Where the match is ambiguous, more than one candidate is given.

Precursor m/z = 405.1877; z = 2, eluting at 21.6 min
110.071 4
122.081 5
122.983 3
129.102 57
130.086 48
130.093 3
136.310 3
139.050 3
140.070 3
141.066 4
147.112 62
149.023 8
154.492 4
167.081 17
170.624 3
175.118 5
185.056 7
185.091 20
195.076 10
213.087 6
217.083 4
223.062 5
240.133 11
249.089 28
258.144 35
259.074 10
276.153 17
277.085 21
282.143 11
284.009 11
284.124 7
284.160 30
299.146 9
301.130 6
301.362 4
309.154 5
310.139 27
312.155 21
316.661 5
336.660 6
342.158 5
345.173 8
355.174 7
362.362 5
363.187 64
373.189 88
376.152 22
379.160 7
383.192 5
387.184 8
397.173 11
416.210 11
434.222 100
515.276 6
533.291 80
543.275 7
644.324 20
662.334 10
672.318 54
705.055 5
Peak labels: y1-H2O 129.102, y1-NH3 130.086, y1 147.112, b2-CH4SO 213.087, internal SE 217.083, a2 249.089, y2-H2O 258.144, b2-H2O 259.074, y2 276.153, b2 277.085, b3-CH4SO 312.155, y3-H2O 345.173, y3 363.187, precursor-CH4SO++ 373.189, b3 376.152, b4-CH4SO 383.192, internal EVAS 387.184, y4-H2O 416.210, y4 434.222, y5-H2O 515.276, y5 533.291, y6-H2O 644.324, y6 662.334
Best candidate: M[+15.9949]EVASEK (prob. 0.99)
Molecular formula: C32H56N8O14S
Theoretical neutral mass: 808.3637 Da
Mass error: -3.5 ppm
Species: Homo sapiens
Observed mass: 808.361 Da

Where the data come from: Organism: Homo sapiens. The peptides come from proteins digested with trypsin. Note that fragmentation was by HCD.